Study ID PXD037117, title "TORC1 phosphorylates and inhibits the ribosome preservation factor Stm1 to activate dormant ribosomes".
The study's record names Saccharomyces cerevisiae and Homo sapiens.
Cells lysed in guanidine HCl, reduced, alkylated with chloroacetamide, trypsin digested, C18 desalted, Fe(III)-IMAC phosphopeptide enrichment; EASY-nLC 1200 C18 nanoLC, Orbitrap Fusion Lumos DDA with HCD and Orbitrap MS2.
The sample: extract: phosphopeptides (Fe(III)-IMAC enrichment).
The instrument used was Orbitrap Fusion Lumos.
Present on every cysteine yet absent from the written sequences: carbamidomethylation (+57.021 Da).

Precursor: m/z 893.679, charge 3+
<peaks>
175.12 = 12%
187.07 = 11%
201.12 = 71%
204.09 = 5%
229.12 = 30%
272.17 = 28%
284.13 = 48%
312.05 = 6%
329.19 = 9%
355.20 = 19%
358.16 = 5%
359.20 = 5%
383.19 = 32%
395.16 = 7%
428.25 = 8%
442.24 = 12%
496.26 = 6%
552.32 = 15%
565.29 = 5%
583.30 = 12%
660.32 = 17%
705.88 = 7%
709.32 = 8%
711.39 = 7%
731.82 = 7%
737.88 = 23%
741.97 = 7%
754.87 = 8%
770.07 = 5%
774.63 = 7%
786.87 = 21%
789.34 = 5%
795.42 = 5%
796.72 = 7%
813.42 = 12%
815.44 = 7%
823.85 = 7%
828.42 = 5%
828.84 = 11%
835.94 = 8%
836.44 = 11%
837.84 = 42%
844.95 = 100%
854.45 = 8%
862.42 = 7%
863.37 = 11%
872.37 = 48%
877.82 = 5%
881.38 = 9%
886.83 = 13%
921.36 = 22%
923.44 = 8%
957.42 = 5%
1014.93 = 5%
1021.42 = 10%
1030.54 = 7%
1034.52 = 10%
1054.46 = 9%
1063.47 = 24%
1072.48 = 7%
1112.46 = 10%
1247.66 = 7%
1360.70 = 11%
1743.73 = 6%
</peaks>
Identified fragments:
- 175.12: y1
- 201.12: a2
- 229.12: b2
- 272.17: y2
- 284.13: internal-EPG
- 358.16: b3
- 359.20: y3
- 383.19: internal-PGEV
- 496.26: y4
- 565.29: y5-H2O
- 583.30: y5
- 711.39: y6
- 731.82: y13-H3PO4++
- 774.63: y20+++
- 789.34: y14-H3PO4++
- 921.36: y16-H3PO4++
- 1034.52: y9
- 1112.46: y20-H3PO4++
Peptide: DLEPGEVPS[Phospho]DS[Phospho]DEDGEHKSHSPR
Match confidence: 0.98
Chemical formula: C102H157N31O50P2
Share of listed intensity explained: 35%
Cleavages seen: 9 of 22
Observed mass: 2678.015 Da